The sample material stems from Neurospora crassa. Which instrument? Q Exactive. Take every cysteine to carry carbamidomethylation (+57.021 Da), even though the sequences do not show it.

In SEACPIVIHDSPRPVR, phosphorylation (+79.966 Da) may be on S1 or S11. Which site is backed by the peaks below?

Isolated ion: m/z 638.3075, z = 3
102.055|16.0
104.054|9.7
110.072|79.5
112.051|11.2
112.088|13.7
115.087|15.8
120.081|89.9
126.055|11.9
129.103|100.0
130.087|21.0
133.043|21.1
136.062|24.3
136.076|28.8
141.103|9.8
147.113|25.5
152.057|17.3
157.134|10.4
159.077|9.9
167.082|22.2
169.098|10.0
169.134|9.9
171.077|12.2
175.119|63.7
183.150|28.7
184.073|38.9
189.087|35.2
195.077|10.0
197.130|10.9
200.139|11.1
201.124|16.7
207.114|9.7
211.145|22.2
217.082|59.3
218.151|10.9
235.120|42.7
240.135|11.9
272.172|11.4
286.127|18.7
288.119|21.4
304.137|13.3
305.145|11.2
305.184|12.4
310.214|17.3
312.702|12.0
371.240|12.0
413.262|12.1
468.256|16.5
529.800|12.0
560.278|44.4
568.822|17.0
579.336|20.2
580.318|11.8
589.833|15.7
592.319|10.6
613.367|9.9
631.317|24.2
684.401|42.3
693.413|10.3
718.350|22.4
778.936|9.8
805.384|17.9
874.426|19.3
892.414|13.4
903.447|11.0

site: S11 | peptide: SEACPIVIHDS(+79.97)PRPVR. A modification at S11 accounts for b2 at 217.082 and b3 at 288.119, whereas one at S1 does not.

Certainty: high
Peaks accounted for: imm E at 102.055, imm H at 110.072, imm R-NH3 at 112.088, imm C(cam) at 133.043, y1 at 175.119, a2 at 189.087, b2 at 217.082, b3 at 288.119, int. PIV at 310.214, y5++ at 312.702, y3 at 371.240, y9-H3PO4++ at 529.800, y10-H3PO4++ at 579.336, y12-H3PO4++ at 684.401, y6-H3PO4 at 693.413